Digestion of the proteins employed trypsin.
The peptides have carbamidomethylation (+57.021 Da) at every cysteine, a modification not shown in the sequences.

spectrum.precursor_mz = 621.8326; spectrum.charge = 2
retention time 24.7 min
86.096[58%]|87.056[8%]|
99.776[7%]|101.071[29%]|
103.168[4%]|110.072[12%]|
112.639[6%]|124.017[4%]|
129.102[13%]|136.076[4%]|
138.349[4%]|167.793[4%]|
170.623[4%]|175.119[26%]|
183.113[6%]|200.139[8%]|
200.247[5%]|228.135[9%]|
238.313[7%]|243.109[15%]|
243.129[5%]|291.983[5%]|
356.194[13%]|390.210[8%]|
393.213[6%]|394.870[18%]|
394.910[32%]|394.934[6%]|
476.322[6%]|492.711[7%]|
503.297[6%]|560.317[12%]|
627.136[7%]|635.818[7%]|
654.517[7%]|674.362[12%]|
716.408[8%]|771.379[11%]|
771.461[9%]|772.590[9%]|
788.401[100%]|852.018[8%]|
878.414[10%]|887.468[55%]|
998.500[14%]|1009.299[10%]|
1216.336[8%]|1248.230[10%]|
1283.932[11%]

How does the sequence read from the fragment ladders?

For the precursor at m/z 621.8326 in charge state 2+, the neutral mass is 1241.651 Da.

The y ions, taken from the C-terminus, build up from water plus a proton (19.018):
y1 175.119: +156.101 = R
y3 390.210: +215.091 = a gap that may be N + T, or Q + S (this step gives no order)
y4 503.297: +113.087 = L/I
y5 560.317: +57.020 = G
y6 674.362: +114.045 = N
y7 788.401: +114.039 = N
y8 887.468: +99.067 = V
MH+ - last y ion: 355.19 = a stretch that the mass alone does not identify

b ladder as read from the N-terminus, with a proton (1.007) as the base:
b2 228.135: +227.128 = a gap that may be A + R, or L/I + N, or Q + V (this step gives no order)
b3 356.194: +128.059 = Q

So far the sequence reads [gap 227.128]QVNNGL[gap 215.091]R, with masses in place of the unread parts. L stands for leucine or isoleucine, which have the same mass.

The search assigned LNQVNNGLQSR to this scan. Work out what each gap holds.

LN accounts for the 227.128 gap (calc. 227.127).
QS accounts for the 215.091 gap (calc. 215.091).
The peptide's calculated mass is 1241.648 Da.

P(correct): 99%
Ions assigned: [(788.401, "y7"), (86.096, "immonium L/I"), (887.468, "y8"), (101.071, "immonium Q"), (175.119, "y1"), (243.109, "internal NQ"), (998.500, "y9-NH3"), (356.194, "b3"), (674.362, "y6"), (560.317, "y5"), (771.379, "y7-NH3"), (228.135, "b2"), (200.139, "a2"), (87.056, "immonium N"), (390.210, "y3"), (503.297, "y4")]